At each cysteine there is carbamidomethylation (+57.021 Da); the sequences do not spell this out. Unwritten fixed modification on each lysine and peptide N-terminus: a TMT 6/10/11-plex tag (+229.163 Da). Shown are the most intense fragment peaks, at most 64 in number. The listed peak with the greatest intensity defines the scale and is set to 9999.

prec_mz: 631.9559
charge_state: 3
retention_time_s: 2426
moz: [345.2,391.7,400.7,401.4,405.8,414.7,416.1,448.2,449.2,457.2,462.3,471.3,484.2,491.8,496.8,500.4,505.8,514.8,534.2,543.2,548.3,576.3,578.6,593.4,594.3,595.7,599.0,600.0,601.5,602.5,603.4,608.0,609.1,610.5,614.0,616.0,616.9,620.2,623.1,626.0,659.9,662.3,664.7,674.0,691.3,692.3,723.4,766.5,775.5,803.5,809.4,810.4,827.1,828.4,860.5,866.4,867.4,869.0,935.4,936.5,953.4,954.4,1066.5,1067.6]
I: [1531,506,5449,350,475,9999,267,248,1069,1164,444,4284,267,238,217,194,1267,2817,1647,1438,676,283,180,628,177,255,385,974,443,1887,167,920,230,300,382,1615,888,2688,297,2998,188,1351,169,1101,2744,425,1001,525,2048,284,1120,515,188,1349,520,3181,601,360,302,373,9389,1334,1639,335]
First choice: N[Deamidated]ACDHLSGFNVCNR (high, 99%)
Elemental formula: C74[13C]4H121N24[15N]O26S2
Calculated mass: 1892.8461 Da
Error: -0.1 ppm
Matched intensity: 72%
From protein: Splicing factor 3B subunit 6 (SF3B6, Q9Y3B4)
Position in protein: 72-85
Organism: Homo sapiens
Measured neutral mass: 1892.846 Da
Residues whose order the peaks leave open: A2-C3
Annotation: 345.2 (b1) | 414.7 (b5(2+)) | 449.2 (y3) | 471.3 (b6(2+)) | 505.8 (b7-H2O(2+)) | 514.8 (b7(2+)) | 534.2 (y9(2+) or b8-H2O(2+)) | 543.2 (b8(2+)) | 576.3 (b3) | 602.5 (y10(2+)) | 608.0 (b9-H2O(2+)) | 626.0 (parent-H2O(3+)) | 662.3 (y5) | 674.0 (b10(2+)) | 691.3 (b4) | 692.3 (b4 iso1) | 723.4 (b11(2+)) | 775.5 (y13(2+)) | 803.5 (b12(2+)) | 809.4 (y6) | 828.4 (b5) | 860.5 (b13(2+)) | 866.4 (y7) | 867.4 (y7 iso1) | 935.4 (y8-H2O) | 936.5 (y8-NH3) | 953.4 (y8) | 954.4 (y8 iso1) | 1066.5 (y9)

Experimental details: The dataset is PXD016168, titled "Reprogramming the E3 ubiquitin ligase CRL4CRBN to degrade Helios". The sample was prepared from Homo sapiens. Conditions of this sample: run type: fraction series; strain: Jurkat; material: cells; health: T-cell acute lymphoblastic leukemia cell line; time: 4 hours; tmt channels: vehicle (DMSO) x3, ALV1 1 µM, ALV2 1 µM; fraction: 10. The peptides result from digestion with trypsin. Fragmentation was carried out by CID, with Orbitrap Fusion Lumos as the instrument. Expect fragment mass errors of up to 0.5 m/z.